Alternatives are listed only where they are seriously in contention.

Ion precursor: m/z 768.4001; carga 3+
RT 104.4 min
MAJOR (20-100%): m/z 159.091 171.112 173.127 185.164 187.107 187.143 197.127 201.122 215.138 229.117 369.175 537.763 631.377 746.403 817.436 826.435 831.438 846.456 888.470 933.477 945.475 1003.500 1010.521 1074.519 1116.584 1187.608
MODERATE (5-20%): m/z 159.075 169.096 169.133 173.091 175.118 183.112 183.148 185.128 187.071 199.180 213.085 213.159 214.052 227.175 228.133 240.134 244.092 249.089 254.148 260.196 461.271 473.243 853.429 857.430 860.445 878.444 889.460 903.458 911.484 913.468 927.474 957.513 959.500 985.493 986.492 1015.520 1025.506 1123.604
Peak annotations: 461.27 y5; 631.38 y7 +GL; 746.40 y8 +N(+0.98); 817.44 y9 +A; 888.47 y10 +A; 1003.50 y11 +D; 1116.58 y12 +L; 249.09 b2 +TM(+15.99); 831.44 b7; 945.48 b8 +N; 473.24 b8^2; 1074.52 b9 +E; 537.76 b9^2; 1187.61 b10 +I; 985.49 y11-18; 927.47 b8-18; 1010.52 b9-64; 1123.60 b10-64; 159.08 int(AS); 169.10 int(SV-18); 171.11 int(GL); 185.13 int(LA); 187.07 int(DA); 187.11 int(SV); 199.18 int(IL-28); 201.12 int(LD-28); 227.18 int(IL); 228.13 int(GLG); 229.12 int(LD); 244.09 int(NE); 986.49 y11-18 isotope
Match: TM(+15.99)IERLANEILDAAN(+0.98)GLGASVK
Conf.: 0.50
Next best: TM(+15.99)IERLANELLDAAN(+0.98)GLGASVK (prob. 0.50)
Mass alone cannot separate the I and L versions.
Observed mass: 2302.178 Da

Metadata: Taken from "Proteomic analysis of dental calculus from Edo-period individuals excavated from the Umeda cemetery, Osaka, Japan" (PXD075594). Sample details: organism: Homo sapiens; material: dental calculus (archaeological). enzyme=trypsin. The instrument in this experiment was Q Exactive Plus; ions were fragmented by HCD.